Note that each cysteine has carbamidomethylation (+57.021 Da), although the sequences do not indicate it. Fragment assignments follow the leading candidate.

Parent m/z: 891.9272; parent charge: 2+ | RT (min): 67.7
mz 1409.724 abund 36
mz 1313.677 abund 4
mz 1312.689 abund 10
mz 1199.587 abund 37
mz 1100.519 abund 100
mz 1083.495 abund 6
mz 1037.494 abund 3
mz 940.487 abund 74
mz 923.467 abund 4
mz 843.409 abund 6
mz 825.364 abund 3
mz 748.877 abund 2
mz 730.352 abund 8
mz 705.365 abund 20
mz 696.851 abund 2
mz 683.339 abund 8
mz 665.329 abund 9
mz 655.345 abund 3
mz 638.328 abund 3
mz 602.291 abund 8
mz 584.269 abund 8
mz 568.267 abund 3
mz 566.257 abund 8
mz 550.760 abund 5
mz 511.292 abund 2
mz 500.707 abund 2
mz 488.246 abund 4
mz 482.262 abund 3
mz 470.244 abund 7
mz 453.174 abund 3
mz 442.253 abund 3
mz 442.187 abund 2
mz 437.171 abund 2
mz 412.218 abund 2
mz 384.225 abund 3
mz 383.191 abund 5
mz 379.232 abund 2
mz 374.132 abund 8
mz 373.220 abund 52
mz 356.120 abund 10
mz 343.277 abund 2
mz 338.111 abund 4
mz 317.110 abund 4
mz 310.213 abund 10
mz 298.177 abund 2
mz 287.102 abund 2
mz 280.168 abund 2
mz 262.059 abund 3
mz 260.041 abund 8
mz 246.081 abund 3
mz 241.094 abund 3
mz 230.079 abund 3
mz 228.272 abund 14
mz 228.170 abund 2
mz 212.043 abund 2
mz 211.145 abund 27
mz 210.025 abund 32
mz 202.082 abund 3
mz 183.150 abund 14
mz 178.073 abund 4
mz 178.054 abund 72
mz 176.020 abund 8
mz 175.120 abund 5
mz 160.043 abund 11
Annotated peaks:
1100.519 y9
940.487 y8
373.220 y3
1199.587 y10
1409.724 y12
211.145 PL internal
705.365 y12²⁺
183.150 PL-CO internal
310.213 PLV internal
356.120 b5-H2O
665.329 b8-H2O
730.352 y6
602.291 y5
584.269 b7
566.257 b7-H2O
374.132 b5
683.339 b8
470.244 y4-H2O
1083.495 y9-NH3
175.120 y1
550.760 y9²⁺
488.246 y4
923.467 y8-NH3
317.110 DGGS internal
825.364 b9-H2O
202.082 a3
453.174 b6-H2O
655.345 a8
230.079 b3
696.851 y12-NH3²⁺
748.877 y13²⁺
287.102 b4
298.177 SPL internal
280.168 SPL-H2O internal
Putative peptide: GDGGSPLVCPLQNDPTR
Probability correct: 0.99
Modifications: only the fixed ones
Formula: C73H119N23O27S
Monoisotopic mass: 1781.8366 Da
Precursor error: +1.8 ppm
Matched intensity: 69%
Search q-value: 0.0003
Observed mass: 1781.840 Da
Residues the ladder does not order: G1-G3, P6-L7, P10-L11, P15-T16

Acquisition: The specimen is from Temnothorax nylanderi. Peptides were generated by digestion with trypsin. Instrument: Q Exactive HF, HCD.